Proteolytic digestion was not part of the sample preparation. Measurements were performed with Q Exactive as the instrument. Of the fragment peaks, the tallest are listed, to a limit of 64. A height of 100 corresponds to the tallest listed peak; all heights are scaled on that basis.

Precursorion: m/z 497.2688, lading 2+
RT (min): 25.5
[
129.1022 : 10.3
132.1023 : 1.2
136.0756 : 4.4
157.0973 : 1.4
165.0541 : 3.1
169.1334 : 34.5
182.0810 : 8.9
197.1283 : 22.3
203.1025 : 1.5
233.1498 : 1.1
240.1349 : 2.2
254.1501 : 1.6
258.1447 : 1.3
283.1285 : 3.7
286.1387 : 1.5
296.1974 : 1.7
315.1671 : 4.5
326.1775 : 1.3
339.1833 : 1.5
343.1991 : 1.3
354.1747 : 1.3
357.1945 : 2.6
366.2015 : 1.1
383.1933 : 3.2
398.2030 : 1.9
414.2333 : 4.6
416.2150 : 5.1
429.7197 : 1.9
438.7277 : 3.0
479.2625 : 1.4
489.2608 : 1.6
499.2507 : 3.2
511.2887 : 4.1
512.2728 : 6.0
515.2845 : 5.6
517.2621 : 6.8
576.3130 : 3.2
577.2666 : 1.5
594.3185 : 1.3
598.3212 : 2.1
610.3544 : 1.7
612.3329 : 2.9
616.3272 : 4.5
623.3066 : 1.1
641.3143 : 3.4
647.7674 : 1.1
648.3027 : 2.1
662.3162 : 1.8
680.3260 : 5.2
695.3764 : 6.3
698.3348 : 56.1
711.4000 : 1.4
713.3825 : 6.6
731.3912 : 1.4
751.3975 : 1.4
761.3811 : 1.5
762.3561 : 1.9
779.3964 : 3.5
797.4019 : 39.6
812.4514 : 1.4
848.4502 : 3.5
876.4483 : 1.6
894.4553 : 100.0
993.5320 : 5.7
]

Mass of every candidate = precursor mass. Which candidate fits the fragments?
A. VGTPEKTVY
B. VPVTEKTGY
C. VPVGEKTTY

Candidate C, VPVGEKTTY. The counts of b and y ions that match are 8 for A, 7 for B and 12 for C.

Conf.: 99%
What each peak is:
  182.0810 y1
  283.1285 y2
  512.2728 y4
  641.3143 y5
  698.3348 y6
  797.4019 y7
  894.4553 y8
  197.1283 b2
  296.1974 b3
  610.3544 b6
  711.4000 b7
  812.4514 b8
  623.3066 y5-18
  680.3260 y6-18
  779.3964 y7-18
  876.4483 y8-18
  438.7277 y8-18^2
  169.1334 a2
  129.1022 int VG-28
  157.0973 int VG
  203.1025 int TT
  240.1349 int EK-18
  254.1501 int PVG
  258.1447 int EK
  286.1387 int VGE
  315.1671 int GEK
  383.1933 int PVGE
  414.2333 int VGEK
  416.2150 int GEKT
  511.2887 int PVGEK
  612.3329 int PVGEKT
  136.0756 imm Y